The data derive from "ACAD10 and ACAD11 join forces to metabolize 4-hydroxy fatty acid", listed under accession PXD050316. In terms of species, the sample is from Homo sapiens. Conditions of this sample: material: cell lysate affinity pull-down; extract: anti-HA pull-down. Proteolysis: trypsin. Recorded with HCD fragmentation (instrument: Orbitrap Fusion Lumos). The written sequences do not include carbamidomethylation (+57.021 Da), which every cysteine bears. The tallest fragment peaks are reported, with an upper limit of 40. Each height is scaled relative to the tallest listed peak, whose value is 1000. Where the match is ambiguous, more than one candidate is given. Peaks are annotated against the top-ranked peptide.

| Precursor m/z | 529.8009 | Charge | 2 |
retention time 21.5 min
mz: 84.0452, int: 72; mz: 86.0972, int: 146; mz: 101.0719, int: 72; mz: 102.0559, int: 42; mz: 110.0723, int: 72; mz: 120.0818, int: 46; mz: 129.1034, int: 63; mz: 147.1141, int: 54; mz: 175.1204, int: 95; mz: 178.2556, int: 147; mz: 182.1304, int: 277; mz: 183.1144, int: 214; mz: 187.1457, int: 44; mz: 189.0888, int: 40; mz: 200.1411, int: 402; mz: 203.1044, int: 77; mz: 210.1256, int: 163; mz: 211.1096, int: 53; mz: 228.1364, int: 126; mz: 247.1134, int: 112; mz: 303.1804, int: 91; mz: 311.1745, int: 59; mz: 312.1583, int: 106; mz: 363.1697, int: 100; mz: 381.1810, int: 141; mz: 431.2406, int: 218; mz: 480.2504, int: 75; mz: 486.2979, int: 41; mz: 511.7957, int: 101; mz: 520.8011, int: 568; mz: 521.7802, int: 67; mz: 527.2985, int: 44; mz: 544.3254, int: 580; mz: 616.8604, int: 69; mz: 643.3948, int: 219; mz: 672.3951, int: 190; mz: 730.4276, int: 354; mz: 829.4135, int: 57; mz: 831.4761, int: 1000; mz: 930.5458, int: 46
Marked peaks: y1 +R at 175.1204, y2 +Q at 303.1804, y3 +Q at 431.2406, y4 +L at 544.3254, y5 +V at 643.3948, y6 +S at 730.4276, y7 +T at 831.4761, y8 +V at 930.5458, b2 +QV at 228.1364, y4-NH3 at 527.2985, b2-H2O at 210.1256, b2-NH3 at 211.1096, b3-H2O at 311.1745, b3-NH3 at 312.1583, a1 at 101.0719, a2 at 200.1411, precursor-H2O 2+ at 520.8011, int TS at 189.0888, Imm-Q-NH3 at 84.0452, Imm-L/I at 86.0972
First choice: QVTSVLQQR (99%)
Molecular formula: C44H79N15O15
Calculated mass: 1057.5880 Da
Backbone bonds with an ion: 8 of 8
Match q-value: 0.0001
From protein: Nostrin (NOSTRIN, Q8IVI9)
Organism: Homo sapiens
Observed mass: 1057.587 Da
Order not fixed by the main ion series: none